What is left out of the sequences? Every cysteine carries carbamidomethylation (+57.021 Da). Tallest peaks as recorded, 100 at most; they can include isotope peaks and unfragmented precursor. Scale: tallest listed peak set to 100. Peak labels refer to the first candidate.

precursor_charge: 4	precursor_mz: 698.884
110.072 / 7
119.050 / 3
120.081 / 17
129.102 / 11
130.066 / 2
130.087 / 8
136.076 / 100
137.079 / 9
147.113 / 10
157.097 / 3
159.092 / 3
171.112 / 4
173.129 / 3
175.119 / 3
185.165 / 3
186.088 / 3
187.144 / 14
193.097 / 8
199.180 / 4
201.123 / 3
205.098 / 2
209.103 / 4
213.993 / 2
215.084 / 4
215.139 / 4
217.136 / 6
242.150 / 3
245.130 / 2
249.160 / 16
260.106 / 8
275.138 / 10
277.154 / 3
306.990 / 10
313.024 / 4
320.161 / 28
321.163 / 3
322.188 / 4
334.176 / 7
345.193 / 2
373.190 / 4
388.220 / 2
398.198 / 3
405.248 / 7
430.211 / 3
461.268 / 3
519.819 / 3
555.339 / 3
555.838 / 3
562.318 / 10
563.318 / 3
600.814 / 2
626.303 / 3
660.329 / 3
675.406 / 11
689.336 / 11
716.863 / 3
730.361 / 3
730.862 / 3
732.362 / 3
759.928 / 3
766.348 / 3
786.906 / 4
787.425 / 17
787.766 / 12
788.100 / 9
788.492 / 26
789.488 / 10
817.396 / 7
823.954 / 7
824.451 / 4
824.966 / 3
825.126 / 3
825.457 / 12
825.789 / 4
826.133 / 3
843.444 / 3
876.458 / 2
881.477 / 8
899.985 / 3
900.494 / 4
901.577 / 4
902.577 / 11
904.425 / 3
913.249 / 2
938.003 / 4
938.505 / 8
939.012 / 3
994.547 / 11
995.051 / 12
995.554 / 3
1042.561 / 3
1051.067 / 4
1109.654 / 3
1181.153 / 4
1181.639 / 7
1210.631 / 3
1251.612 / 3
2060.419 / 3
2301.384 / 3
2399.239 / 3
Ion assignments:
136.076	immonium Y
320.161	b3
788.492	y7
787.425	y21^3
249.160	int. YL-CO
187.144	int. IT-CO
787.766	y21^3 13C
995.051	y17^2 13C
994.547	y17^2
129.102	a2
675.406	y6
147.113	y1
562.318	y5
137.079	immonium Y 13C
788.100	y21^3 13C2
938.505	y16^2 13C
881.477	y15^2
260.106	int. GAM
130.087	y1-NH3
823.954	y14^2
110.072	immonium H
334.176	int. GYL
217.136	int. ML-CO
171.112	int. LG
901.577	y8
373.190	int. LGAM
900.494	b9-H2O
824.451	y14^2 13C
209.103	int. AH
938.003	y16^2
215.139	int. IT
322.188	int. AHL
1051.067	b19-NH3^2
555.339	y10^2
242.150	int. LGA
157.097	b2
519.819	y9^2
1042.561	y18-NH3^2
825.126	y22^3
939.012	y16^2 13C2
201.123	int. SI
461.268	y4
995.554	y17^2 13C2
173.129	int. SI-CO
1109.654	y10
277.154	int. YL
563.318	y5 13C
555.838	y10^2 13C
321.163	b3 13C
245.130	int. ML
Candidate: VGYLGAMLLLDERHDAHLLITNSIK, 0.99
Formula: C125H206N34O36S; Cleavages seen: 15 of 24; Observed mass: 2791.507 Da; Residues the ladder does not order: V1-G2, G5-L8, E12-D15, N22-I24

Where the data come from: The biological material was derived from Homo sapiens. The sample was digested using trypsin. The spectra were recorded with HCD fragmentation.